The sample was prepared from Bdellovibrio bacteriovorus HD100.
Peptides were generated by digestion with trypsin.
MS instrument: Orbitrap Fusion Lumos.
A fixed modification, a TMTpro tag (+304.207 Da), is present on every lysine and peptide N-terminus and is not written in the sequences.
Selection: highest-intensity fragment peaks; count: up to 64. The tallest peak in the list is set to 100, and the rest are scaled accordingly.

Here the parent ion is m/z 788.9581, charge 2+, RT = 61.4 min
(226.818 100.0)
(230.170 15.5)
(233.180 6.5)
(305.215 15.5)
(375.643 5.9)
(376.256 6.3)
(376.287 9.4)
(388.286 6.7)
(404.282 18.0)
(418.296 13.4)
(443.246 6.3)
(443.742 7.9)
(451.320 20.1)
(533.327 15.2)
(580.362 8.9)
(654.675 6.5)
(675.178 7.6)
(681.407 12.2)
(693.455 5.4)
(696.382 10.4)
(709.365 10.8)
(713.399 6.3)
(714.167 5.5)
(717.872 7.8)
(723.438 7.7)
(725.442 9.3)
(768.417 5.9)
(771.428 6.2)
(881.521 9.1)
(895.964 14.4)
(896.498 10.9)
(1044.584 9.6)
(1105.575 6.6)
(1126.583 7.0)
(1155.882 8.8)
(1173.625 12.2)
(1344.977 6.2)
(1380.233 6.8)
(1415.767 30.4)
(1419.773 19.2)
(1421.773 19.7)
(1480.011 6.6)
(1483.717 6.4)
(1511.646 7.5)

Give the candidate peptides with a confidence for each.
VEYSLTEK
Assignment confidence: 0.99
Not ruled out: none in contention

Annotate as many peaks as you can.
y1 at 451.320, b1 at 404.282, cleaved tag at 305.215, b2 at 533.327, y7 at 1173.625, y3 at 681.407, b5 at 896.498, b3 at 696.382, y6 at 1044.584, a1 at 376.287, y5 at 881.521, y2 at 580.362, b7 at 1126.583

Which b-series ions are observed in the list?
b1, b2, b3, b5 and b7.

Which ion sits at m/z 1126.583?
The ion b7 gives the peak at m/z 1126.583; it corresponds to the first 7 residues (VEYSLTE), charge 1+.

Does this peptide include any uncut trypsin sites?
Zero.